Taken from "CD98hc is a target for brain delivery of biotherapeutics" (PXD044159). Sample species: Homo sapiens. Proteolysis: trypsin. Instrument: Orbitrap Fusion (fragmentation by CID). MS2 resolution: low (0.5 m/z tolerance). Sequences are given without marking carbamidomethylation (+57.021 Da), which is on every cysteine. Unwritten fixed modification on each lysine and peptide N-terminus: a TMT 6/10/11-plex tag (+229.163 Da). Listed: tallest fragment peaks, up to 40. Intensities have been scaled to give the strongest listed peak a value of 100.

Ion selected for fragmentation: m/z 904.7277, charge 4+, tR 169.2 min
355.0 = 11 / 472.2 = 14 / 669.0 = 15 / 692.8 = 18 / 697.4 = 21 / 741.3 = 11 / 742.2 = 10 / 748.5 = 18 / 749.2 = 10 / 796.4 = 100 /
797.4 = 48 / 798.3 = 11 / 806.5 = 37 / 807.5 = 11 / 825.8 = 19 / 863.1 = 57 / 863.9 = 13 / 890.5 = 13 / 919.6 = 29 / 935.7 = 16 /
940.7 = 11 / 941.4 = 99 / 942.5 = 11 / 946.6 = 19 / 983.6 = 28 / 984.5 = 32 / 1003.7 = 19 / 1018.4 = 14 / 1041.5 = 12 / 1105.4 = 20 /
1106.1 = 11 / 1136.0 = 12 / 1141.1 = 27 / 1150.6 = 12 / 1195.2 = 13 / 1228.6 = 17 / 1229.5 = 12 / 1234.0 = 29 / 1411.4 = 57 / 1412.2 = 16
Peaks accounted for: 796.4 [b5]; 863.1 [y16 2+]; 797.4 [b5 iso1]; 806.5 [y15 2+]; 984.5 [y18 2+]; 919.6 [y17 2+]; 1234.0 [y22 2+ or b19-H2O 2+]; 1141.1 [y21 2+]; 697.4 [b4]; 1105.4 [y20 2+]; 946.6 [b14 2+]; 692.8 [y13 2+]; 1228.6 [y12]; 472.2 [b2]; 1195.2 [b18 2+]; 1150.6 [b8]; 1229.5 [y12 iso1]; 355.0 [y3-H2O]
Best match: LEPQVPEQWAELELIVQRPGPVPAHSLCGH (very likely)
Mods: only the fixed ones
Elemental formula: C160[13C]4H256N43[15N]O46S
Calculated monoisotopic mass: 3614.8871 Da
Precursor mass error: -1.5 ppm
Bonds covered: 12 of 29
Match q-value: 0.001
Protein's organism: Homo sapiens
Neutral mass: 3614.882 Da
Peptide ends: one end was not made by the enzyme
Order taken from the database: L1-E2, P3-Q4, P6-Q8, E11-L12, V16-Q17, P19-H30